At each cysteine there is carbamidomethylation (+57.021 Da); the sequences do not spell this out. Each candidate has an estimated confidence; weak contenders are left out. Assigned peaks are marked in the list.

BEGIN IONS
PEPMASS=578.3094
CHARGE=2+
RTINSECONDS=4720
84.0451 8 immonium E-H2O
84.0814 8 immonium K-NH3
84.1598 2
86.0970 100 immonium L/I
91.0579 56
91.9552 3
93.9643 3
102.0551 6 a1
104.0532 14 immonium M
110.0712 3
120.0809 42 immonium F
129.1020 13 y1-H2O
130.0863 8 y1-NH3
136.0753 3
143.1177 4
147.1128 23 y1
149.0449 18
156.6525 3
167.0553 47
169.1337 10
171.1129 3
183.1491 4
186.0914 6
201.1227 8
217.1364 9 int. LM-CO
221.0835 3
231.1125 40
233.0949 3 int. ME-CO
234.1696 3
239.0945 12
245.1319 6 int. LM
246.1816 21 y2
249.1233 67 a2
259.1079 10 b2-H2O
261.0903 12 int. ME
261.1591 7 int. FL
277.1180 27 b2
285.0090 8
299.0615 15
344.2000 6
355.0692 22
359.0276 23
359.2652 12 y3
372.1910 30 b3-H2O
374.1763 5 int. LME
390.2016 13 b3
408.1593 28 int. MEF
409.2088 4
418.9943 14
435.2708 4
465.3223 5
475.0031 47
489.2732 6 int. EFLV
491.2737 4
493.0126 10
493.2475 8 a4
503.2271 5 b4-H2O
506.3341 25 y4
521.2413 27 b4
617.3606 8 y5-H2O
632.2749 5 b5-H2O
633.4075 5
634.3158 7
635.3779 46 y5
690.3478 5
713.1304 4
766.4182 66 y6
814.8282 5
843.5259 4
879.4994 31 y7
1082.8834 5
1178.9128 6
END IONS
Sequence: EFLMEFLVK
Match confidence: very high
Mods: none | Theoretical neutral mass: 1154.6046 Da | Intensity explained: 62% | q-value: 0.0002 | Stretches of unproven order: E1-F2

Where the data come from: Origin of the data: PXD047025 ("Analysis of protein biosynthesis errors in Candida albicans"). Origin (species): Candida albicans. Recorded for this sample: strain: T0; genotype: wild type; material: cells; medium: YPD; time: exponential phase (OD 1.0-1.5). Digestion protease: trypsin. Which instrument? Q Exactive.